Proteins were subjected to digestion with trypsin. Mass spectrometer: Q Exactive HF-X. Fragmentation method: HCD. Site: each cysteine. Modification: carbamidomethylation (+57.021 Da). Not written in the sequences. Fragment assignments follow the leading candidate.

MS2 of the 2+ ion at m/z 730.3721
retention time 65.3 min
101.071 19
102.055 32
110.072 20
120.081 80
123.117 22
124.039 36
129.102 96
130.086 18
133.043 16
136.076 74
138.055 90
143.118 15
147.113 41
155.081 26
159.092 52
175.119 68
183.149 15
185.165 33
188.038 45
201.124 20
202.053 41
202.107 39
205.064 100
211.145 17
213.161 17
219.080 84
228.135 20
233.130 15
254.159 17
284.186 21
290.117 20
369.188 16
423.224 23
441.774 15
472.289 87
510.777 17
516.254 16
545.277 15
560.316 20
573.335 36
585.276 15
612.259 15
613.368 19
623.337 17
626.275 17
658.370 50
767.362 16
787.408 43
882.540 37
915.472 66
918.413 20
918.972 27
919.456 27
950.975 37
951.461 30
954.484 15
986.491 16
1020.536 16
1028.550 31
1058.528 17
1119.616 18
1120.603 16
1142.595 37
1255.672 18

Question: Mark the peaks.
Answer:
101.07,imm. Q
102.06,imm. E
159.09,imm. W
175.12,y1
205.06,b2
472.29,y4
545.28,b5
658.37,y5
787.41,y6
915.47,y7
1028.55,y8
1142.60,y9
1255.67,y10

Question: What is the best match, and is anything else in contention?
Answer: GM[Oxidation]INLQEWPTVR
Est. probability: 99%